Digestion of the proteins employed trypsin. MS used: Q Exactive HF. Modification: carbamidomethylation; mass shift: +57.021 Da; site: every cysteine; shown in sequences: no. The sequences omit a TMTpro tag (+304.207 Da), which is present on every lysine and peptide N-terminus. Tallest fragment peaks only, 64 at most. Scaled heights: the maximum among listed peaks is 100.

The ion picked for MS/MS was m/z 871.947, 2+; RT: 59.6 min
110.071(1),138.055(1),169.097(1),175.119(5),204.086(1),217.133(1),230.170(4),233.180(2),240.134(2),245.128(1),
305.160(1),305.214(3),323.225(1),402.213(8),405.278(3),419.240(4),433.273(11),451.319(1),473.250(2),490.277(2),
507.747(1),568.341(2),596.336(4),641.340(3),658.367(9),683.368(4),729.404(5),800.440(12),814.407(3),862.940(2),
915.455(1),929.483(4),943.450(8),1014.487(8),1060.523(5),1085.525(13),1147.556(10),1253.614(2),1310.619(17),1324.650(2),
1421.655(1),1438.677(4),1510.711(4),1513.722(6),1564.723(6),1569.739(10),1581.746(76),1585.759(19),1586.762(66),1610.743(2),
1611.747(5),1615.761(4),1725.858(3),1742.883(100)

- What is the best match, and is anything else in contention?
  QYSMEAAPAAPFR [secure, 99%]

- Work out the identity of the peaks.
  y1 175.12; int AAP 240.13; y2-NH3 305.16; whole tag 305.21; y3-NH3 402.21; a1 405.28; y3 419.24; b1 433.27; y4-NH3 473.25; y4 490.28; a2 568.34; b2 596.34; y6-NH3 641.34; y6 658.37; b3 683.37; y7 729.40; y8 800.44; b4 814.41; precursor-H2O²⁺ 862.94; a5 915.46; y9 929.48; b5 943.45; b6 1014.49; y10 1060.52; b7 1085.53; y11 1147.56; b9 1253.61; y12 1310.62; b10 1324.65; precursor 1742.88